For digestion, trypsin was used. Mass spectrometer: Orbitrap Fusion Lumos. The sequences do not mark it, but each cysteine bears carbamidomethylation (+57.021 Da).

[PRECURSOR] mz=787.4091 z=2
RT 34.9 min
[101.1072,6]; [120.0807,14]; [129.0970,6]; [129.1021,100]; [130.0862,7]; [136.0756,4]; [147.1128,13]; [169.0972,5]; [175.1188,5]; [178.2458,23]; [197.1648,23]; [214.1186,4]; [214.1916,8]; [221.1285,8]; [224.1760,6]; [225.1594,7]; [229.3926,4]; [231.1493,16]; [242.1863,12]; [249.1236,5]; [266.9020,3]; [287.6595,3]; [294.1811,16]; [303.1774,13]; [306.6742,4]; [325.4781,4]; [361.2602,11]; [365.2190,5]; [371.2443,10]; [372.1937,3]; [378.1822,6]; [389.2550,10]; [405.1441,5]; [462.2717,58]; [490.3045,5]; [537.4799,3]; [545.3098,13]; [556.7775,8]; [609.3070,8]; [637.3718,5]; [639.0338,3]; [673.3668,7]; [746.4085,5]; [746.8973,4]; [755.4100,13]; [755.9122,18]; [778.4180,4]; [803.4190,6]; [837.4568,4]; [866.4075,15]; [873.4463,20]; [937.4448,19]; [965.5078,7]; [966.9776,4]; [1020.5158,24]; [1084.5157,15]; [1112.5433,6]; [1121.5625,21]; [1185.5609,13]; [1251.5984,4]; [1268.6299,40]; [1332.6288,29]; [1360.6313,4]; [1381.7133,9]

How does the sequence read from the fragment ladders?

The neutral mass is 1572.804 Da for the 2+ precursor at m/z 787.4091.

y series read C-terminus first; origin at water plus a proton (19.018):
y1 147.1128: +128.0950 = K
y2 294.1811: +147.0683 = F
y3 365.2190: +71.0379 = A
y4 462.2717: +97.0527 = P
y5 609.3070: +147.0353 = M(+15.99)
y7 866.4075: +257.1005 = a gap that fits A + W, or C(+57.02) + P, or E + Q (order open)
y8 937.4448: +71.0373 = A
y9 1084.5157: +147.0709 = F
y10 1185.5609: +101.0452 = T
y11 1332.6288: +147.0679 = F
Intact peptide (MH+) less the final y ion: 241.18 = a gap that fits K + L/I (order open)

Series: b; read from: N-terminus; start: a proton (1.007):
b2 242.1863: +241.1790 = a gap that fits K + L/I (order open)
b3 389.2550: +147.0687 = F
b4 490.3045: +101.0495 = T
b5 637.3718: +147.0673 = F
b7 837.4568: +200.0850 = a gap that fits A + E (order open)
b8 965.5078: +128.0510 = Q
b9 1112.5433: +147.0355 = M(+15.99)

Between the cleavages of b 837.4568 and y 866.4075, by the precursor mass: 129.05 = E

Reading, N- to C-terminus: <gap 241.1790>FTFAEQM(ox)PAFK (unresolved stretches are given as masses).

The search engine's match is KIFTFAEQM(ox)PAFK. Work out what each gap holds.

KI accounts for the 241.1790 gap (calc. 241.179).
Its calculated mass is 1572.801 Da, and the precursor gives 1572.804.

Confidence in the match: 99%
Fragment assignments: 101.1072 is a1; 120.0807 is imm. F; 129.1021 is y1-18; 130.0862 is y1-17; 147.1128 is y1; 169.0972 is internal PA; 214.1916 is a2; 221.1285 is internal FT-28; 224.1760 is b2-18; 225.1594 is b2-17; 242.1863 is b2; 249.1236 is internal FT; 294.1811 is y2; 361.2602 is a3; 365.2190 is y3; 371.2443 is b3-18; 389.2550 is b3; 405.1441 is internal EQM(ox); 462.2717 is y4; 490.3045 is b4; 545.3098 is y5-64; 556.7775 is b9^2+; 609.3070 is y5; 637.3718 is b5; 673.3668 is y6-64; 755.4100 is parent-64^2+; 755.9122 is parent-64^2+ isotope; 837.4568 is b7; 866.4075 is y7; 873.4463 is y8-64; 937.4448 is y8; 965.5078 is b8; 1020.5158 is y9-64; 1084.5157 is y9; 1112.5433 is b9; 1121.5625 is y10-64; 1185.5609 is y10; 1268.6299 is y11-64; 1332.6288 is y11; 1381.7133 is y12-64